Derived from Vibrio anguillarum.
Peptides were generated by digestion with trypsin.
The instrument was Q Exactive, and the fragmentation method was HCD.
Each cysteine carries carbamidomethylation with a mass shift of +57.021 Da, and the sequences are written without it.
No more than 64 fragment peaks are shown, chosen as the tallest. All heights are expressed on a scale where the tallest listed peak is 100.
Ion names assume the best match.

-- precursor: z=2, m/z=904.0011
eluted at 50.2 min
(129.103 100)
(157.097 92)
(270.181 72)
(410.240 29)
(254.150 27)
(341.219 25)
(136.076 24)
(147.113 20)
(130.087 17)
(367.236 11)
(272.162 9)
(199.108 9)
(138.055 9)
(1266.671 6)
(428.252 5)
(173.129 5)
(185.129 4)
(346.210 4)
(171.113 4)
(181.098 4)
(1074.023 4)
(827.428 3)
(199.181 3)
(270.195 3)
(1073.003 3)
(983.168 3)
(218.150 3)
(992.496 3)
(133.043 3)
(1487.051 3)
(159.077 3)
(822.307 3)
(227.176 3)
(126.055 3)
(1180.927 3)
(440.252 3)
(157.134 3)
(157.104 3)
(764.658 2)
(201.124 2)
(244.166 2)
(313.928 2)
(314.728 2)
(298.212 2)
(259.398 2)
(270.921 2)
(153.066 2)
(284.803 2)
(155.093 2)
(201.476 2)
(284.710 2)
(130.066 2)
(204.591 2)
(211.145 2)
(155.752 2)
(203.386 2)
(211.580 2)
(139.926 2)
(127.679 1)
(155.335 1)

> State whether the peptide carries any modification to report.
Yes. To be listed: carbamylation on the N-terminus.

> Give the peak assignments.
129.103 a1, 157.097 b1, 270.181 b2, 410.240 b4-H2O, 254.150 internal-LAS-H2O, 341.219 b3, 147.113 y1, 130.087 y1-NH3, 272.162 internal-LAS, 199.108 internal-PT, 1266.671 y12, 428.252 b4, 185.129 internal-LA, 346.210 y4, 171.113 internal-PT-CO, 181.098 internal-PT-H2O, 827.428 y8, 218.150 y2, 133.043 immonium C(cam), 159.077 internal-AS, 440.252 internal-PTIQ, 157.134 internal-LA-CO, 201.124 y2-NH3, 211.145 internal-LP

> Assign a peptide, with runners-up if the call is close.
[Carbamyl]-ILASLPTIQHCLAAGAK
ID confidence: fairly high

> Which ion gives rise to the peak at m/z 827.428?
Assignment for m/z 827.428: y8, i.e. the last 8 residues (HCLAAGAK), charge 1+.

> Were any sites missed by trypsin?
No site was missed.

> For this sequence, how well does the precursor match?
The calculated m/z is 903.9984, so the error is +3.0 ppm.